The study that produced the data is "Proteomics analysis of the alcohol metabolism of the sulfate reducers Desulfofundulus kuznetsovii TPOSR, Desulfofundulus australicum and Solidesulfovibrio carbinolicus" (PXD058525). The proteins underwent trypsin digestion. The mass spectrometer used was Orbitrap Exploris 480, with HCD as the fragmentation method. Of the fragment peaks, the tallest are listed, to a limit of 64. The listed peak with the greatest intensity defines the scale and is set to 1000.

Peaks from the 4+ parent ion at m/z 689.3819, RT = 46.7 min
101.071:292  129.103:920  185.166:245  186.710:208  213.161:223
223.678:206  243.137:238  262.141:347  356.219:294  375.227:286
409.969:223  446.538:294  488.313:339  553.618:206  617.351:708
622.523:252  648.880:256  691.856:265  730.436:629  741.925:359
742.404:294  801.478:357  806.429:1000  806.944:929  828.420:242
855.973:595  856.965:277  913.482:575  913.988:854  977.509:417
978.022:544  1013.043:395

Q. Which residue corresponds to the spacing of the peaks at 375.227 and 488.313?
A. With a residue mass of 113.084, leucine or isoleucine (L/I) matches the gap of 113.086.

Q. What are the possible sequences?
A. {"IVQALHGIVHLDWEVDQALELLKD": "99%"}

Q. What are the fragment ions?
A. {"101.071": "imm(Q)", "185.166": "a2", "213.161": "b2", "243.137": "internal-LE", "262.141": "y2", "356.219": "internal-LEL", "375.227": "y3", "488.313": "y4", "617.351": "y5", "648.880": "b12^2+", "730.436": "y6", "741.925": "b13^2+", "801.478": "y7", "806.429": "b14^2+", "855.973": "b15^2+", "913.482": "b16^2+", "913.988": "b16^2+ iso1", "977.509": "b17^2+", "1013.043": "b18^2+"}